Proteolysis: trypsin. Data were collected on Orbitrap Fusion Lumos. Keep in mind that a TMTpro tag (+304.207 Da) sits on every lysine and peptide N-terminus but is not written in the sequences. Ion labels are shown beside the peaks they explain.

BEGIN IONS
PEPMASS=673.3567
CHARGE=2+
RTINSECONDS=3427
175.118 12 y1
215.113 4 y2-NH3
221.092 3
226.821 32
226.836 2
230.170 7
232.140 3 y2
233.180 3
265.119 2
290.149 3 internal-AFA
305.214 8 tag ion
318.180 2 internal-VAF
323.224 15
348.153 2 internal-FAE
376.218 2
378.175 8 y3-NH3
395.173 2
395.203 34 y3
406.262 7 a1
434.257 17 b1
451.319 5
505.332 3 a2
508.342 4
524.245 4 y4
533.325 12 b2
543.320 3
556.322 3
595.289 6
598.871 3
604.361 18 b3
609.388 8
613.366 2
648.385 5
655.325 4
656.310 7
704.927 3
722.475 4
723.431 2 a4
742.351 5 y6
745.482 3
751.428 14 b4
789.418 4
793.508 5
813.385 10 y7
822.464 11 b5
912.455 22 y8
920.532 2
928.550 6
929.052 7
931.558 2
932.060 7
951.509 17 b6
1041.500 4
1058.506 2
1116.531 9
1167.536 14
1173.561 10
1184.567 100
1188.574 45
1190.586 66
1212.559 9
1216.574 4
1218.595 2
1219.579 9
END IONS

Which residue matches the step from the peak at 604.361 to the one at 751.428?
They sit 147.067 apart, and that matches phenylalanine (F) (residue mass 147.068).

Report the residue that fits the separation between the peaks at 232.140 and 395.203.
A gap of 163.063 fits tyrosine (Y), residue mass 163.063.

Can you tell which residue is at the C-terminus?
R, that is, arginine.

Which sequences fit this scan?
EVAFAEYGR
Confidence: very strong